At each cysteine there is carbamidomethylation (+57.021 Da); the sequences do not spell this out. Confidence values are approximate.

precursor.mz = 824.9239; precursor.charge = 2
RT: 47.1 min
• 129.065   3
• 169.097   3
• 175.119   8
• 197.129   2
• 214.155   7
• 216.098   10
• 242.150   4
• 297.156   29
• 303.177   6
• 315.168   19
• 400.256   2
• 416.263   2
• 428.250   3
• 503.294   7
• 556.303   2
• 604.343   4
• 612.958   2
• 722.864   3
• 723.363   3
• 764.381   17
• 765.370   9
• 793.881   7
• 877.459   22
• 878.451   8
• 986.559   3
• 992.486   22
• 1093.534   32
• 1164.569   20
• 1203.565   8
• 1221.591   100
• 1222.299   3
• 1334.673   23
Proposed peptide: VSQIGATDLCTSLGAR
ID confidence: 99%
Other possibilities: none
PTMs: only the fixed ones
Calculated monoisotopic mass: 1647.8250 Da
Intensity explained: 89%
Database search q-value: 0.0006
From protein: UDP-3-O-acyl-N-acetylglucosamine deacetylase (lpxC, Q57C85)
Position in protein: 55-70
Taxon: Brucella abortus
Specificity: one end was not made by the enzyme
Residues the ladder does not order: V1-Q3, G14-A15
Interpreted peaks: y12 (1221.59), y10 (1093.53), b3-H2O (297.16), y13 (1334.67), y8 (877.46), y9 (992.49), y11 (1164.57), b3 (315.17), y7 (764.38), internal SQ (216.10), y1 (175.12), y5 (503.29), internal QI-CO (214.16), y3 (303.18), y6 (604.34), internal QI (242.15), y14-NH3²⁺ (723.36), y14-H2O²⁺ (722.86), internal GA (129.07), b2-H2O (169.10), b4 (428.25), y4 (416.26), a4 (400.26)

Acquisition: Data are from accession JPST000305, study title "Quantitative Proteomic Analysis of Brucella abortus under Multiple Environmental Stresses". Sample organism: Brucella abortus. Conditions of this sample: strain: 104-M; material: cells. Digestion: trypsin. Instrument: Q Exactive.